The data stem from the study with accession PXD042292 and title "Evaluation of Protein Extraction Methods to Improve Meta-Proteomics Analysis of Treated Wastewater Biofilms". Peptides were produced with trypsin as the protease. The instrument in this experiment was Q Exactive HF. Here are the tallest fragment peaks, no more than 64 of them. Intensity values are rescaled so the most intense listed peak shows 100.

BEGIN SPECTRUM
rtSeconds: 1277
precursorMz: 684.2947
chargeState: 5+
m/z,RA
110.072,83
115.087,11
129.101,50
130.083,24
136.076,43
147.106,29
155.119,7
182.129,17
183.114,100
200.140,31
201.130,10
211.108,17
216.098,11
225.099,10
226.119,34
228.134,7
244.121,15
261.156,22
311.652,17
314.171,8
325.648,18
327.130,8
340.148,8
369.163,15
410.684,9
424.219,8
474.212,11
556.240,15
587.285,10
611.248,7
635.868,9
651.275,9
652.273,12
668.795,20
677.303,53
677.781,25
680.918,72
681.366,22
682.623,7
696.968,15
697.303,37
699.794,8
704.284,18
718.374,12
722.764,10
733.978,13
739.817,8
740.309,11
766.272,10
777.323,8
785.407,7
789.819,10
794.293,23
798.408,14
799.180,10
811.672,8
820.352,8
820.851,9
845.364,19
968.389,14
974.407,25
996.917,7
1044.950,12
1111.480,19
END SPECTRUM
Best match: QVESSHSTESQEPSHQDSTPQHEEEYYNK
Probability correct: 0.90
Other contenders: none in contention
Modifications: none
Explained intensity: 37%
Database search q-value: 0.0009
Protein: Elastin-binding protein EbpS (ebpS, Q99U09)
Location: 92-120
Neutral mass: 3416.437 Da
Stretches of unproven order: Q1-V2, E3-E9, S10-E12, P13-Q16, D17-T19, P20-Q21, N28-K29
What each peak is:
* 261.156 = y2
* 424.219 = y3
* 587.285 = y4
* 845.364 = y6
* 974.407 = y7
* 1111.480 = y8
* 556.240 = y8 2+
* 668.795 = y10 2+
* 820.352 = y13 2+
* 1044.950 = y17 2+
* 696.968 = y17 3+
* 811.672 = y20 3+
* 228.134 = b2
* 211.108 = b2-NH3
* 340.148 = b3-NH3
* 651.275 = b6-NH3
* 325.648 = b6-H2O 2+
* 369.163 = b7-H2O 2+
* 968.389 = b9-NH3
* 200.140 = a2
* 652.273 = internal PSHQDS
* 110.072 = imm H
* 136.076 = imm Y
* 820.851 = y13 2+ iso1